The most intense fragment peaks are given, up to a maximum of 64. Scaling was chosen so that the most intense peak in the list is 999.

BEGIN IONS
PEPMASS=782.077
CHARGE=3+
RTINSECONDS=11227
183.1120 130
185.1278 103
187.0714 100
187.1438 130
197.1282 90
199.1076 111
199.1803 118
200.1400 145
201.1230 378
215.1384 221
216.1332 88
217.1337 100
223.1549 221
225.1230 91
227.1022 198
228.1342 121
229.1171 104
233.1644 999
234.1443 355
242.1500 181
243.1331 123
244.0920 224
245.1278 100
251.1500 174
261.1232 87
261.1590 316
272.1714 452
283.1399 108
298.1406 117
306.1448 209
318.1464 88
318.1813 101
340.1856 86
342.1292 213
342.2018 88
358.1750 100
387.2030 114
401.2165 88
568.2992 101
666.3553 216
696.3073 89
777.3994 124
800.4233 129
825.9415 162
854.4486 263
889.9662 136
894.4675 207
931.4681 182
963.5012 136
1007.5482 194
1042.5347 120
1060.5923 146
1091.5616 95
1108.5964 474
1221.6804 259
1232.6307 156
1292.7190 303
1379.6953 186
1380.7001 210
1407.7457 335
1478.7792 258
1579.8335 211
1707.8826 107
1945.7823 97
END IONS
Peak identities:
234.1443,y2
666.3553,y5
894.4675,y7
1007.5482,y8
1108.5964,y9
1221.6804,y10
1292.7190,y11
1407.7457,y12
1478.7792,y13
1579.8335,y14
825.9415,y15++
1707.8826,y16
854.4486,y16++
889.9662,y17++
963.5012,y18++
1042.5347,y20++
261.1590,b2
216.1332,y2-H2O
1091.5616,y9-NH3
401.2165,b4-H2O
233.1644,a2
185.1278,internal AL
187.0714,internal AD
187.1438,internal IT-CO
197.1282,internal IT-H2O
201.1230,internal LD-CO
215.1384,internal IT
229.1171,internal LD
306.1448,internal TGF
342.2018,internal LLD
Hits:
#1 FITGFAGATADALTLLDRFESK [99%]
Explained intensity: 58%; Cleavages seen: 15 of 21; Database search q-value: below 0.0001; From protein: ATP-dependent protease subunit HslV (hslV, Q8KD62); Residues: 52-73; Species: Chlorobaculum tepidum; Measured neutral mass: 2343.209 Da; Order not shown by the fragments: F1-I2, T3-G4, L16-D17, R18-E20, S21-K22

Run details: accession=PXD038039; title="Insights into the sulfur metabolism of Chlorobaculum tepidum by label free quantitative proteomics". Sample organism: Chlorobaculum tepidum TLS. Sample details: material: whole cell lysate; time: 20 hours post incubation. Protein cleavage by trypsin. Precursors were fragmented using HCD.